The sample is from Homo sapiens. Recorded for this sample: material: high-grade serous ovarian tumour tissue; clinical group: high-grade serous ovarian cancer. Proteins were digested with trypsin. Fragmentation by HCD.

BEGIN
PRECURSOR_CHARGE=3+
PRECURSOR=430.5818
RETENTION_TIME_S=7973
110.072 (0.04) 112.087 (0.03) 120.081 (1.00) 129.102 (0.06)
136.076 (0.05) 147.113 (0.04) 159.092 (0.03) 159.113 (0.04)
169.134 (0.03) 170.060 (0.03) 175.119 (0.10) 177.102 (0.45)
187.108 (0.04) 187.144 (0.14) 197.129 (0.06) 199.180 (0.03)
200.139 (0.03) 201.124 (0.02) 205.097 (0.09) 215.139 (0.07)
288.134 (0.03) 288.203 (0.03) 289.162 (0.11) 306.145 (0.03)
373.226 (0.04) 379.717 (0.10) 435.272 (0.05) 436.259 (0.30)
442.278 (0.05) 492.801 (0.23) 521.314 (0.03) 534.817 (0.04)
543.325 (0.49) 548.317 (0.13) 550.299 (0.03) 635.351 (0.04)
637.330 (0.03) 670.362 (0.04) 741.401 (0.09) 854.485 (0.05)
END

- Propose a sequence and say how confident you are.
  GFTLIALRENR
Conf.: 99%
Alternatives: none in contention

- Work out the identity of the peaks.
  175.12 y(1), 289.16 y(2), 379.72 y(6)^2, 436.26 y(7)^2, 492.80 y(8)^2, 543.33 y(9)^2, 205.10 b(2), 306.15 b(3), 670.36 y(5)-NH3, 741.40 y(6)-NH3, 854.49 y(7)-NH3, 534.82 y(9)-NH3^2, 288.13 b(3)-H2O, 177.10 a(2), 187.14 internal TL-CO, 197.13 internal TL-H2O, 215.14 internal TL, 112.09 immonium R-NH3, 120.08 immonium F

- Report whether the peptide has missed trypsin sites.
  Yes, 1: after R8.

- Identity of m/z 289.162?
  The signal at m/z 289.162 corresponds to y(2), namely the last 2 residues (NR), charge 1+.

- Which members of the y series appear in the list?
  y1, y2, y6, y7, y8 and y9.

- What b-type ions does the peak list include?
  b2 and b3.